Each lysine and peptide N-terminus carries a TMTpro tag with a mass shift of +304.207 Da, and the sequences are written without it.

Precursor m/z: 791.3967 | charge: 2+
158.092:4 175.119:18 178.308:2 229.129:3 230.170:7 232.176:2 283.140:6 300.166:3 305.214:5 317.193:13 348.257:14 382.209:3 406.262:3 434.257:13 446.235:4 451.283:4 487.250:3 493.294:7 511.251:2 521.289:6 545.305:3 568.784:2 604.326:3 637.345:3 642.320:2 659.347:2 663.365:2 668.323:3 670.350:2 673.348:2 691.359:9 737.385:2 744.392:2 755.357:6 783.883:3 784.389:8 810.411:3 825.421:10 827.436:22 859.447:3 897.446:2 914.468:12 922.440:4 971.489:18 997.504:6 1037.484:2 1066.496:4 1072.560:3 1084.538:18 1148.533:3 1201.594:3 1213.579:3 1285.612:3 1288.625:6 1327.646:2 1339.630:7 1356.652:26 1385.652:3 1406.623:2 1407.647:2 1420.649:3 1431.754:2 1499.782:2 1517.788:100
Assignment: ESM(ox)SPANVEAAR
ID confidence: very strong, 99%
Mods: oxidation on M3
Error: -0.0 ppm
Explained intensity: 43%
Bond coverage: 9 of 11
Protein match: Rab11 family-interacting protein 1 (Rab11fip1, Q9D620)
Position in protein: 409-420
Taxon: Mus musculus
Peak identities: 158.09 -> y_1-NH3, 175.12 -> y_1, 229.13 -> y_2-NH3, 283.14 -> internal PAN, 300.17 -> y_3-NH3, 305.21 -> intact tag, 317.19 -> y_3, 382.21 -> internal PANV, 406.26 -> a_1, 434.26 -> b_1, 446.24 -> y_4, 493.29 -> a_2, 511.25 -> internal PANVE, 521.29 -> b_2, 545.31 -> y_5, 604.33 -> b_3-CH4SO, 642.32 -> y_6-NH3, 659.35 -> y_6, 668.32 -> b_3, 691.36 -> b_4-CH4SO, 755.36 -> b_4, 810.41 -> y_8-NH3, 827.44 -> y_8, 859.45 -> b_6-CH4SO, 897.45 -> y_9-NH3, 914.47 -> y_9, 997.50 -> y_10-CH4SO, 1037.48 -> b_7, 1072.56 -> b_8-CH4SO, 1084.54 -> y_11-CH4SO, 1148.53 -> y_11, 1201.59 -> b_9-CH4SO

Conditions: Sampled organism(s): Mus musculus. Conditions of this sample: strain: C57BL/6J; genotype: wild type; mixed in run: ages 6, 15, 24 and 30 months. Proteolytic enzyme: trypsin. Instrument for these spectra: Orbitrap Fusion Lumos.